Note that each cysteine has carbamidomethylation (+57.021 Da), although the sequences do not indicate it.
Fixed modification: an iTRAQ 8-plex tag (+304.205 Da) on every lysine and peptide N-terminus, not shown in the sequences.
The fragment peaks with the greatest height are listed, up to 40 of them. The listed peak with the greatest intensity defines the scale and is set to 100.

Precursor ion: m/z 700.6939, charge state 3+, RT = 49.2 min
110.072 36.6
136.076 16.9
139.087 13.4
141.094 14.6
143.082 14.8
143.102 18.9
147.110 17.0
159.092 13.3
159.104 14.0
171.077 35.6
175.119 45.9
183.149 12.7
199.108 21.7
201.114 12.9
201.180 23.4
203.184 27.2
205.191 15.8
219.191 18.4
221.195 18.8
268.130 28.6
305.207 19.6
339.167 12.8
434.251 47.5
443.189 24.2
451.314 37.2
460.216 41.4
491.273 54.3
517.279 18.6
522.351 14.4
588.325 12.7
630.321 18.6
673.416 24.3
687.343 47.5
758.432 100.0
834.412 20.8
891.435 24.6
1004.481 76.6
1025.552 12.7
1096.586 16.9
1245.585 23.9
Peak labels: {"y(1)": 175.119, "y(4)": 460.216, "y(6)": 630.321, "y(7)": 687.343, "y(8)": 834.412, "y(9)": 891.435, "y(10)": 1004.481, "y(13)": 1245.585, "b(1)": 434.251, "b(2)": 491.273, "b(3)": 588.325, "b(5)": 758.432, "b(8)": 1025.552, "b(9)": 1096.586, "y(4)-NH3": 443.189, "int P[Oxidation]G-CO": 143.082, "int P[Oxidation]G": 171.077, "int GPP[Oxidation]": 268.130, "int PP[Oxidation]GA": 339.167}
Sequence: EGPLGPP[Oxidation]GAP[Oxidation]GFGGLP[Oxidation]GDR - moderate
Observed mass: 2099.060 Da

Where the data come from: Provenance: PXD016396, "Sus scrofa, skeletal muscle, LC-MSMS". Species: Sus scrofa domesticus. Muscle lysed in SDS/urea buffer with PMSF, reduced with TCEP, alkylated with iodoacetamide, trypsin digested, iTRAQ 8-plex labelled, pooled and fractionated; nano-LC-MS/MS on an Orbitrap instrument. The sample: run type: fraction series; strain: Duroc x Landrace x Large White crossbred; material: longissimus dorsi skeletal muscle; multiplexed diets: control (1.31% lysine), lysine deficiency (0.83% lysine), lysine rescue, pooled reference; fraction: 14. The protease here was trypsin. Fragmentation by HCD; spectra measured on Orbitrap Fusion.